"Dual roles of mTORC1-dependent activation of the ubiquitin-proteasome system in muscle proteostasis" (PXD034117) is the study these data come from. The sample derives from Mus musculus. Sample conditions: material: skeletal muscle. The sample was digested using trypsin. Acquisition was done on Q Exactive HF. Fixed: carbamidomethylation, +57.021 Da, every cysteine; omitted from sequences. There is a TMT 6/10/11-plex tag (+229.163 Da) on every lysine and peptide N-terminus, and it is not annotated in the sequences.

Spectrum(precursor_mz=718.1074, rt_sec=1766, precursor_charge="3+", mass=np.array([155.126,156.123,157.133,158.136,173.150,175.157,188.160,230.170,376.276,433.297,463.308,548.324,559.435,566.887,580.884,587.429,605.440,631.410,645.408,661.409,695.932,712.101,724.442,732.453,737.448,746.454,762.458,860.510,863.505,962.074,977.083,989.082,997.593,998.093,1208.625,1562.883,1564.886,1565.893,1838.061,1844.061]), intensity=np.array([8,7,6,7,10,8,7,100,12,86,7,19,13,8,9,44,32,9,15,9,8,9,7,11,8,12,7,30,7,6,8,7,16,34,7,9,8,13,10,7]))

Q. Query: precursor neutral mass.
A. That works out to 2151.300 Da: (m/z − 1.00728) × 3.

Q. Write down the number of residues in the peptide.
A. 11 amino acid residues.

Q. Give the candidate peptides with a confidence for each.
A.
1. KKSEETTIDGK (99%)

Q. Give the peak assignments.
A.
mz,ion
230.170,cleaved tag
376.276,y1+
433.297,y2+
548.324,y3+
559.435,a1+
580.884,b4++
587.429,b1+
645.408,b5++
661.409,y4+
695.932,b6++
712.101,p-H2O+++
737.448,b7-H2O++
746.454,b7++
762.458,y5+
860.510,b9++
863.505,y6+
1208.625,y9+
1565.893,y10+

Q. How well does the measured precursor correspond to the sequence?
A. That is an error of +3.8 ppm, since the calculated m/z is 718.1047.

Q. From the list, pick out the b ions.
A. b1, b4, b5, b6, b7 and b9.